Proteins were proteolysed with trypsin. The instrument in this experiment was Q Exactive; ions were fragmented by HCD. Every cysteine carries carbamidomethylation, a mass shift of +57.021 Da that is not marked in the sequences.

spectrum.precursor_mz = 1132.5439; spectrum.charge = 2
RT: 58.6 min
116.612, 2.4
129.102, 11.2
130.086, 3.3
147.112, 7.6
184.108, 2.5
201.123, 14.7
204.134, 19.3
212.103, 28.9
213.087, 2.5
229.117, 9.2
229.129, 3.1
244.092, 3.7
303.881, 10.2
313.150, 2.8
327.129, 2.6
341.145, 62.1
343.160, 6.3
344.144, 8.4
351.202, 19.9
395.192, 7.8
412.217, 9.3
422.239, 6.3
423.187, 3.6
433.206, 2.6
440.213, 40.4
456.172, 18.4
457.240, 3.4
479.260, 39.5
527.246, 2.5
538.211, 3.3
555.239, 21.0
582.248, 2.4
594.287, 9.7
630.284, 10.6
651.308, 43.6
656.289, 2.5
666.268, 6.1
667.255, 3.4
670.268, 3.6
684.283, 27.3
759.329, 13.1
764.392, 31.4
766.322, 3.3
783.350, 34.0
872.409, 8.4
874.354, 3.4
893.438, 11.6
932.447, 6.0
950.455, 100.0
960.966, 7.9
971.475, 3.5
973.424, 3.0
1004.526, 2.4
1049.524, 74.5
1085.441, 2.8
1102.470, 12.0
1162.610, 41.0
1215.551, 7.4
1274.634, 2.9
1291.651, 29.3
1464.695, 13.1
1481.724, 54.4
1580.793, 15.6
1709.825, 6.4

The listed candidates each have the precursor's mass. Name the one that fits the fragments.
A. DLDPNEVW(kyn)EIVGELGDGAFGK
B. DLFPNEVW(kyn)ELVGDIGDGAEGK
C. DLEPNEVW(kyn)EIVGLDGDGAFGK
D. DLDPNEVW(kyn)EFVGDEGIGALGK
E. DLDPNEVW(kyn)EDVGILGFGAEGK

Choice A (DLDPNEVW(kyn)EIVGELGDGAFGK). The b and y ion matches total 25 for A, 3 for B, 9 for C, 15 for D and 15 for E.

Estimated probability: 90%
Marked peaks:
y1-H2O: 129.102
y1-NH3: 130.086
y1: 147.112
PN-CO internal: 184.108
a2: 201.123
y2: 204.134
PN internal: 212.103
DP internal: 213.087
b2: 229.117
NE internal: 244.092
DPN internal: 327.129
PNE internal: 341.145
NEV internal: 343.160
b3: 344.144
y3: 351.202
y4: 422.239
b4-H2O: 423.187
W(kyn)EI internal: 433.206
LDPN internal: 440.213
DPNE internal: 456.172
y5: 479.260
a5: 527.246
b5-NH3: 538.211
b5: 555.239
y6: 594.287
PNEVW(kyn) internal: 630.284
y7: 651.308
a6: 656.289
b6-H2O: 666.268
b6-NH3: 667.255
b6: 684.283
PNEVW(kyn)E internal: 759.329
y8: 764.392
b7-NH3: 766.322
b7: 783.350
y9: 893.438
y10-H2O: 932.447
y10: 950.455
y18++: 960.966
b8: 973.424
y11: 1049.524
b9-NH3: 1085.441
b9: 1102.470
y12: 1162.610
b10: 1215.551
y13-NH3: 1274.634
y13: 1291.651
y14-NH3: 1464.695
y14: 1481.724
y15: 1580.793
y16: 1709.825